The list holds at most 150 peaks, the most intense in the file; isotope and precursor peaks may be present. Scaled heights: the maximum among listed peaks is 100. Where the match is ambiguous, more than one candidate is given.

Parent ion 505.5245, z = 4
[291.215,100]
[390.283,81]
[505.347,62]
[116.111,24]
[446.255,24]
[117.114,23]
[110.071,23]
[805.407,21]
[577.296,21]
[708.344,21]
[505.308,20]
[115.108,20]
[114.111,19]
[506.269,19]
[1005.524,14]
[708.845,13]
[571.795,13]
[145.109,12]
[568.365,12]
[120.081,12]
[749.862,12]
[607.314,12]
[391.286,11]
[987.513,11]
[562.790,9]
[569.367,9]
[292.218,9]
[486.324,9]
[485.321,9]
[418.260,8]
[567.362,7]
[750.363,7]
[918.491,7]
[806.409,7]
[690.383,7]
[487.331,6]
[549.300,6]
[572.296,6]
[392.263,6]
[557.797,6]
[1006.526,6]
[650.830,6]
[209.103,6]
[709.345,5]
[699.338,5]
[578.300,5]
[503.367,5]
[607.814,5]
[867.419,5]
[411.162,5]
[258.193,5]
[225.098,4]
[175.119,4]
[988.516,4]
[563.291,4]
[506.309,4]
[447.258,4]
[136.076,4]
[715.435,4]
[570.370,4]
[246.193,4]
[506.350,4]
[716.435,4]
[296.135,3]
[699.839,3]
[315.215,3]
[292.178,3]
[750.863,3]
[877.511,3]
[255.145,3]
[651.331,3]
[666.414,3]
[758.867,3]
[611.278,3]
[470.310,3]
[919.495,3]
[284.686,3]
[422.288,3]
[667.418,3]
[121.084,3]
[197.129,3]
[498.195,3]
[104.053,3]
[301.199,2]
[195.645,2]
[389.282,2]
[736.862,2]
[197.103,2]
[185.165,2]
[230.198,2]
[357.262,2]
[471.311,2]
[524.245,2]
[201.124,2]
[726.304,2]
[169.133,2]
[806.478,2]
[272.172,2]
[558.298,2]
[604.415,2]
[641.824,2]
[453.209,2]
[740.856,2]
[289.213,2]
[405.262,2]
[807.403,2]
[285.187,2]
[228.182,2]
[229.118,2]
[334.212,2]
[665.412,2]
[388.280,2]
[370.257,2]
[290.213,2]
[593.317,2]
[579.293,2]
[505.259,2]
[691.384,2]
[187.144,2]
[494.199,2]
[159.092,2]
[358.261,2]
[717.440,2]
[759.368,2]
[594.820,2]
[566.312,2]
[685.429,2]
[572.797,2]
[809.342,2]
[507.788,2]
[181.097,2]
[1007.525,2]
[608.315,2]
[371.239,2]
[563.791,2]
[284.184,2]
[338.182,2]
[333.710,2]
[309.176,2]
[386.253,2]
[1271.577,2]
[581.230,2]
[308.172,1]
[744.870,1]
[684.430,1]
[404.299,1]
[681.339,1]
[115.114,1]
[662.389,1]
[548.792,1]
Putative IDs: {"(itraq4)-LGMMIDLSHASDTLVK(itraq4)": 0.99}
Elemental formula: C82[13C]6H151N21[15N]2O26S2
Theoretical neutral mass: 2018.0784 Da
Precursor error: -4.7 ppm
Backbone bonds with an ion: 15 of 15
From protein: Dipeptidase 3 (Dpep3, Q9DA79)
Protein positions: 258-273
Peak identities: 291.215 y1, 390.283 y2, 195.645 y2++, 503.367 y3, 604.415 y4, 806.478 y6, 877.511 y7, 507.788 y8++, 258.193 b1, 315.215 b2, 446.255 b3, 577.296 b4, 690.383 b5, 805.407 b6, 918.491 b7, 1005.524 b8, 571.795 b9++, 607.314 b10++, 650.830 b11++, 708.344 b12++, 758.867 b13++, 987.513 b8-H2O, 562.790 b9-H2O++, 641.824 b11-H2O++, 699.338 b12-H2O++, 749.862 b13-H2O++, 230.198 a1, 418.260 a3, 549.300 a4, 662.389 a5, 197.103 int(SH-CO), 201.124 int(LS), 209.103 int(HA), 225.098 int(SH), 229.118 int(ID), 296.135 int(SHA), 338.182 int(LSH), 411.162 int(HASD), 453.209 int(DLSH), 104.053 imm(M), 110.071 imm(H), 145.109 cleaved tag, 114.111 reporter, 115.108 reporter, 115.114 reporter, 116.111 reporter, 117.114 reporter, 292.218 y1 13C, 391.286 y2 13C, 447.258 b3 13C, 563.291 b9-H2O++ 13C, 563.791 b9-H2O++ 13C2, 572.296 b9++ 13C, 572.797 b9++ 13C2, 578.300 b4 13C, 607.814 b10++ 13C, 608.315 b10++ 13C2, 651.331 b11++ 13C, 691.384 b5 13C, 699.839 b12-H2O++ 13C, 708.845 b12++ 13C, 709.345 b12++ 13C2, 750.363 b13-H2O++ 13C, 750.863 b13-H2O++ 13C2, 759.368 b13++ 13C, 806.409 b6 13C, 919.495 b7 13C, 988.516 b8-H2O 13C, 1006.526 b8 13C, 1007.525 b8 13C2

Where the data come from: Taxon: Mus musculus. Recorded for this sample: material: sperm; itraq mix: Cmtm4 knockout and wild type. Proteins were subjected to digestion with trypsin. Mass spectrometer: Q Exactive.